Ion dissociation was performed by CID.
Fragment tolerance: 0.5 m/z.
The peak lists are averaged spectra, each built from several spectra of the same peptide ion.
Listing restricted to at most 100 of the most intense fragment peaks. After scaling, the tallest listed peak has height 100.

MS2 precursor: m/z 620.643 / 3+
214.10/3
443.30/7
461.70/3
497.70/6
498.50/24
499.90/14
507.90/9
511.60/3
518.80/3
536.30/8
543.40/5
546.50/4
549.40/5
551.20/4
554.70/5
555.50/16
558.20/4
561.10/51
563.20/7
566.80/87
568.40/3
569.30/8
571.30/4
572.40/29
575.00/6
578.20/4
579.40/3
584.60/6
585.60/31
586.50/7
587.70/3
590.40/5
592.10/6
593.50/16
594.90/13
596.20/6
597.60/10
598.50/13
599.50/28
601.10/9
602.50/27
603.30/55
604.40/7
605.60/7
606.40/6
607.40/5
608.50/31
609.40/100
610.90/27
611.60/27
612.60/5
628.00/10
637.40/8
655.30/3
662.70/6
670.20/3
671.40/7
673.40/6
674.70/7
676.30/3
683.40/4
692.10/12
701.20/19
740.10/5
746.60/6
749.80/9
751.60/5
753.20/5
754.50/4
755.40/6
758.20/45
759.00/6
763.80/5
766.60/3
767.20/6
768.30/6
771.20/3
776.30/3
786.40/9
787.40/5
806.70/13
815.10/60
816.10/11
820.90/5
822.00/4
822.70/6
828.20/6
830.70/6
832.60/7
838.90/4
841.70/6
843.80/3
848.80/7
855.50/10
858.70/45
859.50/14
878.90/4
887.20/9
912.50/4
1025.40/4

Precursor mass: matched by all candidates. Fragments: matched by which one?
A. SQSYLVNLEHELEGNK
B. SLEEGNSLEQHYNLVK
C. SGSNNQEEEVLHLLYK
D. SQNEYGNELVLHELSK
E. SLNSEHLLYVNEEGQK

Option C.

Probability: 99%
Fragment ions:
  507.90 y8^2
  536.30 y4
  572.40 y9^2
  628.00 y10-H2O^2
  673.40 y5
  692.10 y11-H2O^2
  701.20 y11^2
  758.20 y12^2
  786.40 y6
  787.40 y6+i
  815.10 y13^2
  858.70 y14^2
  887.20 y15^2